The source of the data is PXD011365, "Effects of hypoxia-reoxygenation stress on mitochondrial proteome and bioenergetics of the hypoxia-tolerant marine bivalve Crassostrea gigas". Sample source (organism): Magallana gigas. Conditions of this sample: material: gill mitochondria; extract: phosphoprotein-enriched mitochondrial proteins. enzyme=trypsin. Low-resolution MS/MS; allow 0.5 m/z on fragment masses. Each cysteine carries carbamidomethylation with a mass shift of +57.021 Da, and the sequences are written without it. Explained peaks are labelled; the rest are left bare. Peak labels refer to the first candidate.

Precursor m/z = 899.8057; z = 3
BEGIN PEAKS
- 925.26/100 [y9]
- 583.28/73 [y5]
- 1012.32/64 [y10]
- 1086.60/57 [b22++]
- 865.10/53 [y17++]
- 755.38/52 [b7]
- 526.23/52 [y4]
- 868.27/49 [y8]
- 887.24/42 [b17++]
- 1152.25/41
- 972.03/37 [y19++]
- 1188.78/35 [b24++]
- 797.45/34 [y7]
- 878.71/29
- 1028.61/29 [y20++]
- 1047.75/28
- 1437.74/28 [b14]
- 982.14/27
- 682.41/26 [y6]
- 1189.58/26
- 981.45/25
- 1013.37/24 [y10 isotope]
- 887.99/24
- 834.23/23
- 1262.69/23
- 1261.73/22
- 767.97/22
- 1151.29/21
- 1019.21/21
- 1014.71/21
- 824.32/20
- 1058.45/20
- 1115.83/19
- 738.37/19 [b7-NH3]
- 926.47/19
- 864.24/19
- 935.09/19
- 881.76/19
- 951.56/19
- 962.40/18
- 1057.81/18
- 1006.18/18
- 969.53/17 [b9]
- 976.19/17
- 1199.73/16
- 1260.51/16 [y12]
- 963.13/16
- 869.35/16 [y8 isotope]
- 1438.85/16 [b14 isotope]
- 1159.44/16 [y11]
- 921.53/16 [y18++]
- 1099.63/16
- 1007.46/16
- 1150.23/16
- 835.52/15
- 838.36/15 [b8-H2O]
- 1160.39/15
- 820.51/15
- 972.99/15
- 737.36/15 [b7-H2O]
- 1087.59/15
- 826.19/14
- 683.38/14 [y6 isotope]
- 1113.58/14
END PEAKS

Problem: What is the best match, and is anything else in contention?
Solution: VSNPMLLTLNLAGITFSGADVGGFFR
How sure: near certain, 99%

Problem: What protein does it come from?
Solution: Neutral alpha-glucosidase AB (CGI_10028648, K1RB91), residues 619 to 644; it is shared, with other genes numbering 1.